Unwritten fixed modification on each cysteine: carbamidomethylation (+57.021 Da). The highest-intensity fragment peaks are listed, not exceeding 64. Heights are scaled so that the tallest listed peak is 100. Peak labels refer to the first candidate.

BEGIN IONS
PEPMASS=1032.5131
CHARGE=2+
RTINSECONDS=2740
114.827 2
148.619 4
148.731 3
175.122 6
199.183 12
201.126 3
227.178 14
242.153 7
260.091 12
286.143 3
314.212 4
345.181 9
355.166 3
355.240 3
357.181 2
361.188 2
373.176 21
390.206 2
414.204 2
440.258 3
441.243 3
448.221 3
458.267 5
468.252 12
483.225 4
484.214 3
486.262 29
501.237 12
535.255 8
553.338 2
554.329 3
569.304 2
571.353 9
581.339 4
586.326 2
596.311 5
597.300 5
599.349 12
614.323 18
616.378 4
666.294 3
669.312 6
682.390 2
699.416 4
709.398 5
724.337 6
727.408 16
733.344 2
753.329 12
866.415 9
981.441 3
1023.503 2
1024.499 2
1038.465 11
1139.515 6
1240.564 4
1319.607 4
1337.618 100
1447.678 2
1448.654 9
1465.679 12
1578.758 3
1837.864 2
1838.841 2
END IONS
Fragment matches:
y1 175.122
y3 361.188
y4 448.221
y5 535.255
y6 666.294
y7 753.329
y8 866.415
y9 981.441
y10 1038.465
y11 1139.515
y12 1240.564
y13 1337.618
y13 2+ 669.312
y14 1465.679
y14 2+ 733.344
y15 1578.758
b2 227.178
b3 314.212
b5 486.262
b6 599.349
b7 727.408
y13-H2O 1319.607
y14-H2O 1447.678
y14-NH3 1448.654
y14-H2O 2+ 724.337
b5-H2O 468.252
b6-H2O 581.339
b7-H2O 709.398
a2 199.183
a5 458.267
a6 571.353
a7 699.416
prec-H2O 2+ 1023.503
internal LS 201.126
internal IQ 242.153
internal SGD 260.091
internal GDI 286.143
internal DIQ 357.181
internal LSGD 373.176
internal GDIQ 414.204
internal IQPT 440.258
Proposed sequence: ILSGDIQPTTGDISMSSGER (0.99)
PTMs: none | Elemental formula: C84H142N24O34S | Calculated monoisotopic mass: 2062.9841 Da | Source protein: ATP-binding cassette domain-containing protein (RAK27_02555, A0AAW9JV58) | Measured neutral mass: 2063.012 Da

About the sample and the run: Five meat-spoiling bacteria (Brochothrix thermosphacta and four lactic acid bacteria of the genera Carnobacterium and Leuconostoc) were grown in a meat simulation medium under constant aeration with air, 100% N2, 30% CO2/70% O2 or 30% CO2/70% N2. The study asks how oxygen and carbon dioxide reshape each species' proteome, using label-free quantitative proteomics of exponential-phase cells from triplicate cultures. Sample conditions: material: bacterial cells; medium: meat simulation medium; time: exponential growth phase. Cleavage enzyme: trypsin. Instrument and fragmentation method: Q Exactive HF-X, HCD.